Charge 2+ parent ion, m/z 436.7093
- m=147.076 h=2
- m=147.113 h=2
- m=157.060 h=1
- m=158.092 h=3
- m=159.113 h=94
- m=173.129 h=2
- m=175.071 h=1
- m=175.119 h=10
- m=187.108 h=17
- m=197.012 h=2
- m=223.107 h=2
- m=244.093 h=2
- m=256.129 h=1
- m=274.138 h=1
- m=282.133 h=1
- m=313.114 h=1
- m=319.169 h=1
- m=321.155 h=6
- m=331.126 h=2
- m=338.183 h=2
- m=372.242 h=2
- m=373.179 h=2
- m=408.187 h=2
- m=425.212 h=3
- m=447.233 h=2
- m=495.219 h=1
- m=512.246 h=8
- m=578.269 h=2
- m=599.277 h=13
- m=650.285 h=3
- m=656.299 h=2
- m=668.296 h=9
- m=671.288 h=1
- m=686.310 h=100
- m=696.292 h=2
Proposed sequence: SVSSSSYR - 0.99
Mods: none; Formula: C35H57N11O15; Calculated monoisotopic mass: 871.4036 Da; Precursor mass error: +0.6 ppm; Bonds covered: 6 of 7; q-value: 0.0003; From protein: Vimentin (VIM, P08670); Residues: 5-12; Protein's organism: Homo sapiens
Fragment matches:
175.119 y1
338.183 y2
425.212 y3
512.246 y4
599.277 y5
686.310 y6
187.108 b2
274.138 b3
158.092 y1-NH3
321.155 y2-NH3
408.187 y3-NH3
495.219 y4-NH3
668.296 y6-H2O
256.129 b3-H2O
159.113 a2
147.076 int(SS-CO)
157.060 int(SS-H2O)
175.071 int(SS)

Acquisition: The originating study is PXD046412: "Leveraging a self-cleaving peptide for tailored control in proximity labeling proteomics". The biological source of the sample is Homo sapiens. Sample details: material: cells; extract: streptavidin pull-down of biotinylated proteins. Digested with trypsin. Analysis was carried out on Q Exactive HF. The peak lists were processed by MaxQuant, which moves fragments of known charge to their 1+ m/z.